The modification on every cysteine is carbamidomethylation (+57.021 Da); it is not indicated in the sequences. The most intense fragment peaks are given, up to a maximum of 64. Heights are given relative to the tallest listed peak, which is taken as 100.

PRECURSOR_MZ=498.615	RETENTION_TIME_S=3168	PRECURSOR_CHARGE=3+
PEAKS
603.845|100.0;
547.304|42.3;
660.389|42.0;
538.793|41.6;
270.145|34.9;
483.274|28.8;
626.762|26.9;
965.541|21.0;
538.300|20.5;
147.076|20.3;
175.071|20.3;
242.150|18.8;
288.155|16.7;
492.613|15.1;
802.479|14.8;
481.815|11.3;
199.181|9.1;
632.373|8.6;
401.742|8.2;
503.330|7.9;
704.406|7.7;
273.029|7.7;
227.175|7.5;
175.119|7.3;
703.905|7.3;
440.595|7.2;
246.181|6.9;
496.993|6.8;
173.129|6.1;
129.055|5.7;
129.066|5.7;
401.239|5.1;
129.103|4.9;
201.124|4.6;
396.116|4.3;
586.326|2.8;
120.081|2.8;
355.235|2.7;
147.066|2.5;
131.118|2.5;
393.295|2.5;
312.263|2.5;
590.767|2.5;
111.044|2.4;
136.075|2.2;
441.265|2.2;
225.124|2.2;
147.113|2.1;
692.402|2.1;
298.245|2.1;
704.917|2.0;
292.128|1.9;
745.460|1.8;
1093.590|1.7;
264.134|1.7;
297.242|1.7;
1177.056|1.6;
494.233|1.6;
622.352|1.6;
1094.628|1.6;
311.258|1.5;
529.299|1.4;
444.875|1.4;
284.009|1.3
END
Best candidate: SSILQYGLESLKR - 0.99
Formula: C66H112N18O21
Share of listed intensity explained: 81%
Measured neutral mass: 1492.823 Da
Fragment matches: y1 at 175.119; y4 at 503.330; y5 at 632.373; y6 at 745.460; y7 at 802.479; y7 2+ at 401.742; y8 at 965.541; y8 2+ at 483.274; y9 2+ at 547.304; y10 2+ at 603.845; y11 2+ at 660.389; y11 3+ at 440.595; y12 2+ at 703.905; b2 at 175.071; b3 at 288.155; b4 at 401.239; b5 at 529.299; y9-H2O 2+ at 538.300; y9-NH3 2+ at 538.793; b3-H2O at 270.145; a2 at 147.076; prec-H2O 3+ at 492.613; int(SI-CO) at 173.129; int(IL-CO) at 199.181; int(SI) at 201.124; int(IL) at 227.175; int(LQ) at 242.150; int(QY-CO) at 264.134; int(QY) at 292.128; int(ILQ) at 355.235; imm. Y at 136.075; y12 2+ 13C at 704.406

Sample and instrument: The specimen is from Homo sapiens. Fragmentation technique: HCD.